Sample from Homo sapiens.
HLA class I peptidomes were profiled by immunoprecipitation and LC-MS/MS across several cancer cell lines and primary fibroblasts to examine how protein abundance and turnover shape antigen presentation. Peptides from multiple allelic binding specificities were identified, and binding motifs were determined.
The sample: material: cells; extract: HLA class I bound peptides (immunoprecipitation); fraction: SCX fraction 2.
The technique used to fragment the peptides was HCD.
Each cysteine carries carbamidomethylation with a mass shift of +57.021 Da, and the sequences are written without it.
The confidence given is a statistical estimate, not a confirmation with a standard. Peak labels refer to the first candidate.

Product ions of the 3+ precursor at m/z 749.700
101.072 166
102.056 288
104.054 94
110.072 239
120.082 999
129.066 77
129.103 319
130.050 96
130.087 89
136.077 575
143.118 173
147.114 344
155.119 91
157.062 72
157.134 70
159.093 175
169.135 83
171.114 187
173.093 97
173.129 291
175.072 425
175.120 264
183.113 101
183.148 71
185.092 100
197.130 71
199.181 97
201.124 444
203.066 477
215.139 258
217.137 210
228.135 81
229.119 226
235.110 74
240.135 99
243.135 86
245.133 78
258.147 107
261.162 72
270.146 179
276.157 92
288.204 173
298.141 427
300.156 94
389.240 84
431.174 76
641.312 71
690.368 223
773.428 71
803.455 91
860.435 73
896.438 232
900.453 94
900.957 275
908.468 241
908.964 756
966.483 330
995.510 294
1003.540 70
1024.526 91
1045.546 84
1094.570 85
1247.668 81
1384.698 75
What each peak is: 147.114 [y1+]; 276.157 [y2+]; 389.240 [y3+]; 690.368 [y6+]; 803.455 [y7+]; 1247.668 [y11+]; 1384.698 [y12+]; 860.435 [y15++]; 908.964 [y16++]; 966.483 [y17++]; 203.066 [b2+]; 431.174 [b4+]; 129.103 [y1-H2O+]; 130.087 [y1-NH3+]; 258.147 [y2-H2O+]; 900.453 [y16-NH3++]; 298.141 [b3-H2O+]; 175.072 [a2+]; 173.093 [int(TA)]; 173.129 [int(SL-CO)]; 183.113 [int(SL-H2O)]; 185.092 [int(PS)]; 197.130 [int(LT-H2O)]; 201.124 [int(SL)]; 215.139 [int(LT)]; 229.119 [int(LD)]; 235.110 [int(SF)]; 243.135 [int(Q[Deamidated]L)]; 102.056 [immonium E]; 104.054 [immonium M]; 110.072 [immonium H]; 120.082 [immonium F]
Likeliest peptide: DSLDPSFTHAMQ[Deamidated]LLTAEIEK [99%]
Modifications: deamidation on Q12; Calculated mass: 2246.0777 Da; Explained intensity: 62%; Backbone bonds with an ion: 11 of 19; From protein: KH domain-containing, RNA-binding, signal transduction-associated protein 1 (KHDRBS1, Q07666); Position in protein: 112-131; Protein's organism: Homo sapiens; Measured neutral mass: 2246.078 Da; Order not shown by the fragments: D1-S2, S6-T8, A10-L13, T15-E17